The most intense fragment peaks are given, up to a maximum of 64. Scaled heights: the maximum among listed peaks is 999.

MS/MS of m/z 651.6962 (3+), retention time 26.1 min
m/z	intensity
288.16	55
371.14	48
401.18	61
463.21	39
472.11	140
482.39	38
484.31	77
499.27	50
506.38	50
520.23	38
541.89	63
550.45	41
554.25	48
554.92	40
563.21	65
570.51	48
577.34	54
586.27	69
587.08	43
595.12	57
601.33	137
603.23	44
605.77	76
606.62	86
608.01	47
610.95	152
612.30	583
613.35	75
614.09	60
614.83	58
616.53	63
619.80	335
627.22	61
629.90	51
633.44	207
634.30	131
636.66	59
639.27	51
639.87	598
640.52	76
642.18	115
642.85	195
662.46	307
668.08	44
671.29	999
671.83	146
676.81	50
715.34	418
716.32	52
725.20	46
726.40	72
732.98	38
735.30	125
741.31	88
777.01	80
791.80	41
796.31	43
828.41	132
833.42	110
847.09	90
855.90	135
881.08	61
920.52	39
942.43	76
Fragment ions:
288.16 → y2 +LR
401.18 → y3 +L
601.33 → y5 +EA
715.34 → y6 +N
828.41 → y7 +I
942.43 → y8 +N
671.29 → y13^2
735.30 → y14^2 +Q
855.90 → y16^2 +KI
920.52 → y17^2 +E
371.14 → b3 +IEK
484.31 → b4 +I
612.30 → b5 +Q
796.31 → b7 +PS
563.21 → b11^2
619.80 → b12^2 +I
676.81 → b13^2 +N
741.31 → b14^2 +E
777.01 → b15^2 +A
833.42 → b16^2 +L
662.46 → y13-H2O^2
847.09 → y16-H2O^2
610.95 → b12-H2O^2
472.11 → y4 or y8^2
613.35 → b5 isotope
716.32 → y6 isotope
Call: IEKIQPSGGTNINEALLR (99%)
Modifications: none | Precursor error: -1.2 ppm | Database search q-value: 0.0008 | Protein: Inter-alpha-trypsin inhibitor heavy chain H2 (ITIH2, P19823) | Measured neutral mass: 1952.067 Da | Cleavage: one end was not made by the enzyme | Order not shown by the fragments: P6-S7, G8-T10, L17-R18

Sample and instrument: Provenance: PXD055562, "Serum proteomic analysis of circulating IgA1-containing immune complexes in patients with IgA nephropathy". The specimen is from Homo sapiens. The protease used was trypsin. The instrument used was LTQ Orbitrap Velos. Fragment masses are of low resolution, good to about 0.5 m/z.